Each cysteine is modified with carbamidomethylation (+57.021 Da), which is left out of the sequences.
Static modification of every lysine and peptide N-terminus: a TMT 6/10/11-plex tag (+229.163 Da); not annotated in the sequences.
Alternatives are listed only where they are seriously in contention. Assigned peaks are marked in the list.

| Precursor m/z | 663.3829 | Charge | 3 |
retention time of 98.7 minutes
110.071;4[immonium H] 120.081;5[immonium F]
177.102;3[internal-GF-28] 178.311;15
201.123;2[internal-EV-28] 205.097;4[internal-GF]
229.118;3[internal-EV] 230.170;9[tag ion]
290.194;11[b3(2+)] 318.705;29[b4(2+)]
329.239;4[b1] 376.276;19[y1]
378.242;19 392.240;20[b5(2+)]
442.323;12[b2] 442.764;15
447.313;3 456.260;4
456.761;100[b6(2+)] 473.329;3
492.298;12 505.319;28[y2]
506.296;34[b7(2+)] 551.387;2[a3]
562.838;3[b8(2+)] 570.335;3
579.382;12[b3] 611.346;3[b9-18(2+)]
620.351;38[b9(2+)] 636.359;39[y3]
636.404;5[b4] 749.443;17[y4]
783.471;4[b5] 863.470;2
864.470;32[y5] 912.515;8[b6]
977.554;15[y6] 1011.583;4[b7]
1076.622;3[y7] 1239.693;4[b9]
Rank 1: VIHGFEVLDIMEK
Reliability: 0.99
Could also be: none found
Modified residues: only the fixed ones; Theoretical neutral mass: 1987.1218 Da; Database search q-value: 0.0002; Observed mass: 1987.127 Da

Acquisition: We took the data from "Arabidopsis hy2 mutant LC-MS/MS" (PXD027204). Biological source: Arabidopsis thaliana. Sample conditions: strain: Col-4; material: seedlings; genotype: wild type; medium: half-strength Murashige and Skoog, 1% sucrose, agar; fraction: 5. The proteins were cleaved with trypsin. Mass spectrometer: Orbitrap Fusion Lumos. Fragmentation method: HCD.